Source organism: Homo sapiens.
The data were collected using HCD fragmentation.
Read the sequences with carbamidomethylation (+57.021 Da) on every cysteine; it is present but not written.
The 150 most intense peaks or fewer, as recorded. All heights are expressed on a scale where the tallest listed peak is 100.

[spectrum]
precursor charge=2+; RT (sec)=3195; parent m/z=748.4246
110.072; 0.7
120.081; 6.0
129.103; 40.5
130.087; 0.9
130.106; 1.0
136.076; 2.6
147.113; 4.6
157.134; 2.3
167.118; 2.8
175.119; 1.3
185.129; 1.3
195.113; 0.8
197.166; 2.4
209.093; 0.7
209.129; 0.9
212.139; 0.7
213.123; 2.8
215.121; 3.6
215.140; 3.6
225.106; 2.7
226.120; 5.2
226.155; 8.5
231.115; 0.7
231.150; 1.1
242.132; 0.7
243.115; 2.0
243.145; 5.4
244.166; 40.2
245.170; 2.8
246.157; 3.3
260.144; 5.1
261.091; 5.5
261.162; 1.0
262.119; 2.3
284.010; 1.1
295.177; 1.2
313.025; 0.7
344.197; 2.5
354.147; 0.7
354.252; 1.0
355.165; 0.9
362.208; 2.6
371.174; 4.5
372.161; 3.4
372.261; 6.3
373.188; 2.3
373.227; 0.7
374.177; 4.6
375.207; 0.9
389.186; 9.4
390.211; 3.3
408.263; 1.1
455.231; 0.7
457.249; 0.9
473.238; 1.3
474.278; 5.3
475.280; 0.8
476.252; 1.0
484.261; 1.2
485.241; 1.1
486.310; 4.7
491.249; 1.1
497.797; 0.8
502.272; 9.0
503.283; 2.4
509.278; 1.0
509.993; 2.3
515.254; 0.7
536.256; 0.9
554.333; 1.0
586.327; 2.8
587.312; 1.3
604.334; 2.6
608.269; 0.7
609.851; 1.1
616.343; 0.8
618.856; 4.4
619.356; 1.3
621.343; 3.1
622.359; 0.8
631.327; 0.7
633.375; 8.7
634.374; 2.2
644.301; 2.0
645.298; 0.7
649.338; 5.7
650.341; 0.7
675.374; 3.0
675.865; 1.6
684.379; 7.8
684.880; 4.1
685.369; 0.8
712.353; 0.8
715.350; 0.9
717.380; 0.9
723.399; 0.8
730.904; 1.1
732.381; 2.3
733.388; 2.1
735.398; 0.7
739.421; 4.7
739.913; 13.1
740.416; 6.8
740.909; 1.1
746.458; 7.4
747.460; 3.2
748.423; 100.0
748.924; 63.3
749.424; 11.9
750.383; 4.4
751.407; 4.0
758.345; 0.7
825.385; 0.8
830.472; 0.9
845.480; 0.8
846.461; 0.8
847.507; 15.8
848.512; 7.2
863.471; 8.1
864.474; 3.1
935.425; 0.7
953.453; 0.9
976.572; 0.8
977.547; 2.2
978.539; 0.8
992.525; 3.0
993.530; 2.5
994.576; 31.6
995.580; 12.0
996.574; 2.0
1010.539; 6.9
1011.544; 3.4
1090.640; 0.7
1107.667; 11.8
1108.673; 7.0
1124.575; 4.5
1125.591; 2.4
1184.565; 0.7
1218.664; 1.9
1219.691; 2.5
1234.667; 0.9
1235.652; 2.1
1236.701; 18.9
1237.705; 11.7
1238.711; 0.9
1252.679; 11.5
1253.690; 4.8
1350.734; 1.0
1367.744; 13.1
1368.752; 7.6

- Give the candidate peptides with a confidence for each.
  KMEIFTLFNKPK
Conf.: high

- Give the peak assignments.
  147.113 = y1, 244.166 = y2, 372.261 = y3, 486.310 = y4, 633.375 = y5, 746.458 = y6, 847.507 = y7, 994.576 = y8, 497.797 = y8++, 1107.667 = y9, 554.333 = y9++, 1236.701 = y10, 618.856 = y10++, 1367.744 = y11, 684.379 = y11++, 260.144 = b2, 389.186 = b3, 502.272 = b4, 649.338 = b5, 750.383 = b6, 863.471 = b7, 1010.539 = b8, 1124.575 = b9, 1252.679 = b10, 675.374 = b11++, 129.103 = y1-H2O, 130.087 = y1-NH3, 226.155 = y2-H2O, 354.252 = y3-H2O, 616.343 = y5-NH3, 830.472 = y7-NH3, 976.572 = y8-H2O, 977.547 = y8-NH3, 1090.640 = y9-NH3, 609.851 = y10-H2O++, 675.865 = y11-NH3++, 242.132 = b2-H2O, 243.115 = b2-NH3, 371.174 = b3-H2O, 372.161 = b3-NH3, 484.261 = b4-H2O, 485.241 = b4-NH3, 631.327 = b5-H2O, 732.381 = b6-H2O, 992.525 = b8-H2O, 1234.667 = b10-H2O, 1235.652 = b10-NH3, 474.278 = a4, 621.343 = a5, 739.421 = precursor-H2O++, 739.913 = precursor-NH3++, 748.423 = precursor++, 215.140 = internal TL, 243.145 = internal NK, 261.091 = internal ME, 261.162 = internal IF, 262.119 = internal FN, 344.197 = internal IFT-H2O, 362.208 = internal IFT, 374.177 = internal MEI, 375.207 = internal LFN, 476.252 = internal TLFN, 491.249 = internal EIFT, 509.278 = internal FTLF, 120.081 = Imm-F, 130.106 = y1-H2O iso1, 245.170 = y2 iso1, 475.280 = a4 iso1, 619.356 = y10++ iso1, 634.374 = y5 iso1, 650.341 = b5 iso1, 684.880 = y11++ iso1, 733.388 = b6-H2O iso1, 740.416 = precursor-NH3++ iso1, 747.460 = y6 iso1, 748.924 = precursor++ iso1, 749.424 = precursor++ iso2, 848.512 = y7 iso1, 864.474 = b7 iso1, 993.530 = b8-H2O iso1, 995.580 = y8 iso1, 1011.544 = b8 iso1, 1108.673 = y9 iso1, 1237.705 = y10 iso1, 1238.711 = y10 iso2, 1253.690 = b10 iso1, 1368.752 = y11 iso1

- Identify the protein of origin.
  Raftlin (RFTN1, Q14699), residues 276 to 287.